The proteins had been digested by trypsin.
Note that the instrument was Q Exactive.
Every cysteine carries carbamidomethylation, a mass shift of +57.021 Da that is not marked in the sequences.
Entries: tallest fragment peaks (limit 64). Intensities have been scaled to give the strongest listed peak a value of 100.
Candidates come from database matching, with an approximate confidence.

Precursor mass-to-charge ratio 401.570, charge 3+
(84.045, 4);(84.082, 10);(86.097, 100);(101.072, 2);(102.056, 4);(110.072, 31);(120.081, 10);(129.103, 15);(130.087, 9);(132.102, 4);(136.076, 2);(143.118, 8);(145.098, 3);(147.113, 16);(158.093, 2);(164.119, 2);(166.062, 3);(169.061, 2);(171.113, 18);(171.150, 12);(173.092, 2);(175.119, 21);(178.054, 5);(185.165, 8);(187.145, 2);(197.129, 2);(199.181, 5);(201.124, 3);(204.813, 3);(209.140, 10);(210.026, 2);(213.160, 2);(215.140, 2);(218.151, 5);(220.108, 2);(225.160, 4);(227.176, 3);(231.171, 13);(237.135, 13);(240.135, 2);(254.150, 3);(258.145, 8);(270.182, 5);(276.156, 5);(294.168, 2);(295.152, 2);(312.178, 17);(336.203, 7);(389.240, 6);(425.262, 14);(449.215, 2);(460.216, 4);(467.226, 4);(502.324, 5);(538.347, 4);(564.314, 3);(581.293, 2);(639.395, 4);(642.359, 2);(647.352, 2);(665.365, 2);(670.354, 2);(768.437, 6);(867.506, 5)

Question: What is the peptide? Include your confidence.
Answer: VVHVETLIHR, 0.85

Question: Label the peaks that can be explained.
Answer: E-H2O immonium = 84.045 | L/I immonium = 86.097 | E immonium = 102.056 | H immonium = 110.072 | y1-NH3 = 158.093 | a2 = 171.150 | y1 = 175.119 | int. TL-CO = 187.145 | int. TL-H2O = 197.129 | int. LI-CO = 199.181 | int. VH-CO = 209.140 | int. TL = 215.140 | int. LI = 227.176 | int. VH = 237.135 | y2-H2O = 294.168 | y2-NH3 = 295.152 | y2 = 312.178 | b3 = 336.203 | y3 = 425.262 | int. HVET = 467.226 | y4 = 538.347 | b5 = 564.314 | y5 = 639.395 | b6-H2O = 647.352 | b6 = 665.365 | y6 = 768.437 | y7 = 867.506